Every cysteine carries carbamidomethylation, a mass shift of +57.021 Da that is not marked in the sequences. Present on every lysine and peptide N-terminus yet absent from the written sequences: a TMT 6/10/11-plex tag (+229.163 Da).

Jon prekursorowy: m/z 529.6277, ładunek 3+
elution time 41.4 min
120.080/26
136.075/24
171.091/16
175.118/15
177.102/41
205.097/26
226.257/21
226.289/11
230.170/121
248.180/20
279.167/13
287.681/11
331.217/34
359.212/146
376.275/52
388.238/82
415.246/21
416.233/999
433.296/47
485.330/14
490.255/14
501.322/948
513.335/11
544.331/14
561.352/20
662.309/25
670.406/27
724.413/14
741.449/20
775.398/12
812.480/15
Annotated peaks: y1 = 175.118; intact tag = 230.170; y4 = 490.255; y6 = 662.309; b5 = 670.406; b6-NH3 = 724.413; b6 = 741.449; y7 = 775.398; b7 = 812.480
Candidate: LQAAGAALGDVSER (probable)
PTMs: only the fixed ones | Formula: C64[13C]4H116N19[15N]O23 | Calculated monoisotopic mass: 1585.8627 Da | Bonds covered: 6 of 13 | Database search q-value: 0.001 | From protein: DENN domain-containing protein 1A (DENND1A, Q8TEH3) | Position in protein: 724-737

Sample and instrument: The material is from Homo sapiens. Sample conditions: strain: SaOS-2; material: osteosarcoma cells; tmt mix: MST4 overexpression and empty vector control, three replicates each. Digestion protease: trypsin. Instrument: Orbitrap Fusion; fragmentation: HCD.